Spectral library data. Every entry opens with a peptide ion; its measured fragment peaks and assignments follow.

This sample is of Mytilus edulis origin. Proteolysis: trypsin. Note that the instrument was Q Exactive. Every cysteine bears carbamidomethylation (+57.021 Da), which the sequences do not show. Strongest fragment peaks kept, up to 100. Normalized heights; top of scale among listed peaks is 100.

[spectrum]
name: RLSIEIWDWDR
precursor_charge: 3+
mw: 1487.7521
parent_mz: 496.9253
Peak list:
103.054 | 6
110.071 | 6
111.338 | 5
118.189 | 5
120.080 | 40
129.102 | 18
130.065 | 22
130.086 | 6
132.080 | 12
136.075 | 9
139.074 | 7
141.102 | 5
147.112 | 11
158.092 | 6 y1-NH3
159.091 | 59 immonium W
159.431 | 5
170.046 | 5
175.118 | 33 y1
197.127 | 7
201.123 | 6 int. LS
215.139 | 19 int. IE-CO
222.783 | 5
228.134 | 8
243.133 | 8 int. IE
258.141 | 6
270.602 | 6
285.087 | 6
326.173 | 6
357.225 | 5 b3
366.659 | 10
372.175 | 8
377.200 | 6
442.311 | 11 a4
470.306 | 24 b4
476.225 | 54 y3
490.282 | 8
571.354 | 32 a5
591.246 | 44 y4
599.349 | 100 b5
601.324 | 10
607.390 | 6
618.340 | 9
684.439 | 11 a6
712.426 | 23 b6
717.408 | 20
718.422 | 6
777.326 | 32 y5
890.408 | 6 y6
ID confidence: 99%

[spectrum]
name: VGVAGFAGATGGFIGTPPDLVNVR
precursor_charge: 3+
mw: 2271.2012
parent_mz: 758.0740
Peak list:
158.092 | 2 y1-NH3
159.091 | 5
171.112 | 4 int. VA
173.091 | 3 int. AT
173.127 | 3
175.118 | 6 y1
183.111 | 2
183.148 | 4
185.054 | 2
185.091 | 2 int. PD-CO
187.143 | 2
190.566 | 2
196.697 | 2
199.071 | 2
201.086 | 4
211.144 | 3
213.086 | 3 int. PD
215.139 | 2
216.097 | 2 int. TGG
217.098 | 3
218.059 | 12
226.154 | 2
227.176 | 2
228.133 | 4 int. GVA
229.117 | 3 int. DL
235.106 | 4
244.164 | 3
246.179 | 3
247.107 | 3
249.159 | 3
256.165 | 3 b3
263.101 | 5
265.116 | 14
269.354 | 2
271.121 | 2
276.132 | 4 int. AGF
283.144 | 2
285.155 | 2 int. GVAG
289.132 | 2
293.113 | 9
311.136 | 3
317.125 | 14
326.168 | 3 int. PDL
329.592 | 2
330.177 | 2
359.023 | 3
371.196 | 2 y3-NH3
388.227 | 3 y3
393.250 | 3
406.198 | 10
406.733 | 14 y7++
409.240 | 3
432.221 | 4
455.207 | 4
455.260 | 54 y8++
463.222 | 3
481.740 | 3
487.294 | 4 y4
490.701 | 2
540.239 | 3
600.378 | 31 y5
619.297 | 3
637.335 | 3
687.351 | 3
712.368 | 3 b9-H2O
715.404 | 18 y6
730.373 | 4 b9
736.393 | 4
737.413 | 3
746.367 | 3
756.435 | 16
769.385 | 4
771.380 | 4
787.431 | 3
788.390 | 10
812.460 | 59 y7
813.454 | 13
850.491 | 3
865.409 | 3
867.466 | 3
872.484 | 5
892.475 | 9 y8-NH3
903.412 | 4
909.513 | 100 y8
929.480 | 3
945.476 | 12 b12
962.477 | 16
981.467 | 4
997.586 | 18
1010.555 | 5 y9
1049.568 | 22 y10-H2O
1067.588 | 36 y10
1074.524 | 9 b13-H2O
1092.538 | 15 b13
1094.560 | 4
1110.666 | 6
1162.671 | 8 y11-H2O
1180.650 | 4 y11
1214.605 | 5
1215.589 | 4
ID confidence: 99%

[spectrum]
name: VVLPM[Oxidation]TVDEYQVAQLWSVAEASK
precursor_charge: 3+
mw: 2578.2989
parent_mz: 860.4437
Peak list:
181.097 | 8
197.128 | 18
199.143 | 31 b2
200.102 | 15 int. AQ
201.086 | 6 int. AE
216.098 | 6
234.145 | 15 y2
245.096 | 18 int. PM[Oxidation]
260.140 | 7
272.125 | 9 int. AEA
274.120 | 13 int. WS
275.166 | 6
292.129 | 15 int. YQ
299.172 | 10 int. QVA
305.181 | 13 y3
313.187 | 10 int. AQL
329.139 | 9
346.143 | 13 int. PM[Oxidation]T
369.179 | 9
384.578 | 7
387.187 | 9 int. SVAE
417.218 | 13
434.222 | 15 y4
444.717 | 10
445.212 | 31 int. PM[Oxidation]TV
497.243 | 7
505.261 | 47 y5
513.232 | 8
560.232 | 17
573.278 | 9
604.328 | 17 y6
671.273 | 10
689.282 | 12 int. PM[Oxidation]TVDE
691.368 | 79 y7
756.429 | 15 b7
877.439 | 100 y8
919.400 | 9
940.547 | 13
967.440 | 10
980.414 | 31
981.401 | 15
990.534 | 49 y9
991.524 | 31
1000.508 | 67 b9
1001.493 | 51
1119.582 | 37
1163.557 | 18 b10
1189.622 | 52 y11
1263.604 | 10
1291.612 | 17 b11
1677.884 | 11
2587.963 | 11
ID confidence: 99%

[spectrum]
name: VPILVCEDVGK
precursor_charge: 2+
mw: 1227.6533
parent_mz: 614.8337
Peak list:
86.097 | 100 immonium L/I
87.056 | 3
88.040 | 5 immonium D
101.071 | 9
102.055 | 12 immonium E
110.072 | 36
120.081 | 39
126.055 | 3
129.066 | 4
129.102 | 88 y1-H2O
130.065 | 17
130.086 | 20 y1-NH3
131.118 | 3
133.043 | 4 immonium C(cam)
136.076 | 34
141.066 | 3
141.102 | 11
143.118 | 30
147.113 | 25 y1
156.077 | 3
158.092 | 4
159.077 | 7
159.092 | 23
169.097 | 5
169.133 | 14 a2
173.128 | 4
175.119 | 21
183.149 | 42
185.056 | 4
185.092 | 5
185.128 | 4
187.071 | 5
187.107 | 4 y2-NH3
187.144 | 5
197.128 | 27 b2
199.180 | 4
200.139 | 9
201.124 | 5
204.134 | 15 y2
211.144 | 23
213.086 | 21
213.159 | 3
215.138 | 3
218.150 | 23
221.128 | 5
226.081 | 4
226.118 | 4
227.176 | 5
228.134 | 4
240.134 | 3
242.150 | 3
244.092 | 3
244.129 | 4
267.109 | 3
283.145 | 3
284.123 | 10
303.204 | 5 y3
324.228 | 16 int. PIL
328.114 | 4
356.193 | 4
381.212 | 5
382.138 | 3
405.106 | 10 int. CED
418.231 | 3 y4
423.299 | 4 b4
430.228 | 12
480.276 | 4
488.319 | 5
504.178 | 8 int. VCED
545.264 | 4
547.269 | 3 y5
550.226 | 4
565.300 | 10 y10++
586.326 | 3
642.299 | 4
643.352 | 5
663.307 | 3
674.329 | 4
676.375 | 34
701.356 | 3
707.301 | 27 y6
750.359 | 3
759.438 | 5
793.362 | 4
800.418 | 4
806.369 | 33 y7
817.422 | 4
827.394 | 4
873.444 | 5
874.893 | 3
875.407 | 3
918.479 | 4
919.455 | 51 y8
920.438 | 16
986.559 | 4
1032.536 | 21 y9
1080.606 | 3
1129.582 | 5 y10
1134.469 | 3
1187.569 | 4
ID confidence: 99%